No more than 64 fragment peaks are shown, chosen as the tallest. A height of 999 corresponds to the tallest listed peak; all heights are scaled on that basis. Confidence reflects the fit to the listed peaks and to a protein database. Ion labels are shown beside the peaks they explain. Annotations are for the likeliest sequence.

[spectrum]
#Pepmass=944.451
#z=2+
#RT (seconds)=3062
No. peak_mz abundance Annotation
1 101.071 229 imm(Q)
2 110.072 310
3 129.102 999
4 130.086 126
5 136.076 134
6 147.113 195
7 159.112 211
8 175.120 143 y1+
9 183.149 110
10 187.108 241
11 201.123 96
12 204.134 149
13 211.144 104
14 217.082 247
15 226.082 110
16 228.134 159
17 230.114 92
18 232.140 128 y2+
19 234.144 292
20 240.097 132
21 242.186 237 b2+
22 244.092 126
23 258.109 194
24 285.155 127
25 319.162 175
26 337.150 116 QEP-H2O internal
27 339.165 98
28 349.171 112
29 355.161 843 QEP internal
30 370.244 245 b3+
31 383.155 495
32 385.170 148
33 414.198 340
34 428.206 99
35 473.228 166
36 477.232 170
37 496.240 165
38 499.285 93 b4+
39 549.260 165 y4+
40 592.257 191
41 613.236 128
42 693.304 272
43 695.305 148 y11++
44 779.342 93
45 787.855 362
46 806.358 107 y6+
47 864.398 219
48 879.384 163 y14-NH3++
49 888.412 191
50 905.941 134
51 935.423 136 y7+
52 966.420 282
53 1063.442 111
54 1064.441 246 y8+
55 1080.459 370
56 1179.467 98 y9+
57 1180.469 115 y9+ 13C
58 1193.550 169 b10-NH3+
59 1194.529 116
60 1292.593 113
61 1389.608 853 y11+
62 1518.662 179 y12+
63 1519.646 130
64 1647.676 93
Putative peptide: IKQEPLDEEQEMWGR (confidence 99%)
Molecular formula: C81H126N22O28S
Calculated monoisotopic mass: 1886.8833 Da
Matched intensity: 33%
Protein's organism: Drosophila melanogaster
Observed mass: 1886.887 Da

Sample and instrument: Source organism: Drosophila melanogaster. The protease here was trypsin. Mass spectrometer: Q Exactive. Fragmentation method: HCD.